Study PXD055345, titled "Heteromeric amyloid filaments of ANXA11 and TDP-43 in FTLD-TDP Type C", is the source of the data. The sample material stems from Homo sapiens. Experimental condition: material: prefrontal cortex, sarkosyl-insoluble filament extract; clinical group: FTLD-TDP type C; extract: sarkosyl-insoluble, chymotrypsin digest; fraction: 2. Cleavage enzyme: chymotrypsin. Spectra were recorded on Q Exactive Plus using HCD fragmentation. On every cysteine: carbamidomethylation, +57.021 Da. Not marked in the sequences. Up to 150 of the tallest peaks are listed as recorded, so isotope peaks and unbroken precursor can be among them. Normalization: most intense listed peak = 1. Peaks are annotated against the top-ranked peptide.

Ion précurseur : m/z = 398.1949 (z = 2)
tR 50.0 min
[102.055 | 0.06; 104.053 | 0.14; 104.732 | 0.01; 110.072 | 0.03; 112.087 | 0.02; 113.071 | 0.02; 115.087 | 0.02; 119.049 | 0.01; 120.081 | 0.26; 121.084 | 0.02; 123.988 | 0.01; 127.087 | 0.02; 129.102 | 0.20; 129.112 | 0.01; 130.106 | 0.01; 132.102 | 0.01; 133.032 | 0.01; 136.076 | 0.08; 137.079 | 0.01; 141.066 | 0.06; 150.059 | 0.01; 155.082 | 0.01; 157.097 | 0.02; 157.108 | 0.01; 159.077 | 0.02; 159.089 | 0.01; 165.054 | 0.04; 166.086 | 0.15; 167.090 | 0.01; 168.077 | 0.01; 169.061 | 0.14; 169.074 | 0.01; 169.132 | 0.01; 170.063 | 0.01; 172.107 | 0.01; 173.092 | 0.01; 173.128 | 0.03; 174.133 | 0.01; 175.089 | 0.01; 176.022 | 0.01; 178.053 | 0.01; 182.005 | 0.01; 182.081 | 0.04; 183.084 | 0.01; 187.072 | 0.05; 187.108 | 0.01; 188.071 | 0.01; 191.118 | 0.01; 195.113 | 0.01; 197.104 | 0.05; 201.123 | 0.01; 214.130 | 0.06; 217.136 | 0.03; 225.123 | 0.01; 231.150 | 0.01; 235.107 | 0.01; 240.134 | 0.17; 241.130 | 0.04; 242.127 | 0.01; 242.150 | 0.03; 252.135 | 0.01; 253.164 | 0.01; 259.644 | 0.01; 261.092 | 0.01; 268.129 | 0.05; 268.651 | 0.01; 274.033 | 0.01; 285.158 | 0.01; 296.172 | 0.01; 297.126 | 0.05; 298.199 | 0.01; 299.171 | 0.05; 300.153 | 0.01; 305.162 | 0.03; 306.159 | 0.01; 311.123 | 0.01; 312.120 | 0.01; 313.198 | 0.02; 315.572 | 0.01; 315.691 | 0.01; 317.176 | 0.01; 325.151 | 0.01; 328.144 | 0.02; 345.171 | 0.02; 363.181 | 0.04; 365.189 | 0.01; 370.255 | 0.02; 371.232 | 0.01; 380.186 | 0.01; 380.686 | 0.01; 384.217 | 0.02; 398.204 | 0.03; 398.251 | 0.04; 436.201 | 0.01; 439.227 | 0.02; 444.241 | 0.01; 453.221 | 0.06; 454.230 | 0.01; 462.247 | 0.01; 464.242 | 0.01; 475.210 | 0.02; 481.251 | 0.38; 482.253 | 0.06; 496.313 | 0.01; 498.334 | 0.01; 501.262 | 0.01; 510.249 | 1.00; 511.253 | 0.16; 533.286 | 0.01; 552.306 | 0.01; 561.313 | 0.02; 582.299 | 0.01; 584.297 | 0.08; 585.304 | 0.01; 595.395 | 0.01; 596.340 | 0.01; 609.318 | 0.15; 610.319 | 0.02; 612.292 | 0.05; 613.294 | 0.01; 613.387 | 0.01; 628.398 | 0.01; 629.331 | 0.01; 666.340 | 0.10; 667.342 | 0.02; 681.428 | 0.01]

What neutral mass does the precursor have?
Taking the proton mass 1.00728 off the m/z and then multiplying by 2 gives 794.375 Da.

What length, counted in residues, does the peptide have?
Its length is 7 residues.

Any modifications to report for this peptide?
No, nothing to report.

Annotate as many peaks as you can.
102.055 is a1, 104.053 is Imm-M, 112.087 is Imm-R-NH3, 120.081 is Imm-F, 121.084 is Imm-F iso1, 129.102 is int(GV-CO), 129.112 is Imm-R, 130.106 is int(GV-CO) iso1, 157.097 is int(GV), 159.077 is a2, 166.086 is y1, 167.090 is y1 iso1, 169.061 is b2-H2O, 170.063 is b2-H2O iso1, 187.072 is b2, 214.130 is int(GR), 241.130 is b5-H2O^2+, 268.129 is b3-H2O, 297.126 is y2, 305.162 is y5^2+, 313.198 is int(VGR), 325.151 is b4-H2O, 345.171 is int(GRM), 436.201 is y3-NH3, 444.241 is int(VGRM), 481.251 is b5-H2O, 482.253 is b5-H2O iso1, 510.249 is y4, 511.253 is y4 iso1, 609.318 is y5, 610.319 is y5 iso1, 612.292 is b6-H2O, 613.294 is b6-H2O iso1, 666.340 is y6, 667.342 is y6 iso1

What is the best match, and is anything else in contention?
- EGVGRMF: near certain

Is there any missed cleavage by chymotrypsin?
No missed sites.

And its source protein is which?
Prefoldin subunit 1 (PFDN1, O60925), residues 62 to 68.

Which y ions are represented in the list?
y1, y2, y4, y5 and y6.

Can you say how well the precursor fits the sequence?
Expected m/z 398.1945; deviation +0.9 ppm.